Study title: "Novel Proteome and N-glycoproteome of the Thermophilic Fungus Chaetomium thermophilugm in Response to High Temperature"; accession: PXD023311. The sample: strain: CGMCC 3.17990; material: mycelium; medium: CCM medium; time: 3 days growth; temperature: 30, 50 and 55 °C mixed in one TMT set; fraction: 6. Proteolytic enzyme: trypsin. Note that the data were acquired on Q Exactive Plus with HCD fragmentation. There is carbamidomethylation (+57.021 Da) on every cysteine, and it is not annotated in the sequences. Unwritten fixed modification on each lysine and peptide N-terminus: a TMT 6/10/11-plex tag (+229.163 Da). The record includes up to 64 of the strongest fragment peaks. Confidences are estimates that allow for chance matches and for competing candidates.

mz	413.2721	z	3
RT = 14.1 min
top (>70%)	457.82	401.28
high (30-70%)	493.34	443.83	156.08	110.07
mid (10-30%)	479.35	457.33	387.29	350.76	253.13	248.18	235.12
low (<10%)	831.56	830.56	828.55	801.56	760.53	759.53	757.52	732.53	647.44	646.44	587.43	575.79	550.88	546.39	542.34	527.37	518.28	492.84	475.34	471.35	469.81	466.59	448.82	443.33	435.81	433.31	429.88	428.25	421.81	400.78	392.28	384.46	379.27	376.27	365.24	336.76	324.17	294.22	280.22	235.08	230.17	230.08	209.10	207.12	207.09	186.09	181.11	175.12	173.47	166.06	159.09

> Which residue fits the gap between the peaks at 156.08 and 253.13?
A gap of 97.05 fits proline (P), residue mass 97.05.

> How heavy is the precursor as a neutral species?
The m/z less the proton mass (1.00728), all multiplied by 3, is 1236.794 Da.

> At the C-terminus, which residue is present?
H, that is, histidine.

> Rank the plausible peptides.
1. KLTIAPH [98%]

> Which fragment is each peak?
156.08 [y1]; 253.13 [y2]; 324.17 [y3]; 587.43 [b1]; 294.22 [b1^2]; 350.76 [b2^2]; 801.56 [b3]; 401.28 [b3^2]; 457.82 [b4^2]; 493.34 [b5^2]; 235.12 [y2-18]; 392.28 [b3-18^2]; 448.82 [b4-18^2]; 110.07 [imm. H]; 230.17 [intact tag]

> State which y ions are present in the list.
y1, y2 and y3.

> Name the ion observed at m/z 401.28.
It is b3^2 at m/z 401.28: the first 3 residues (KLT), charge 2+.

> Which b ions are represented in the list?
b1, b2, b3, b4 and b5.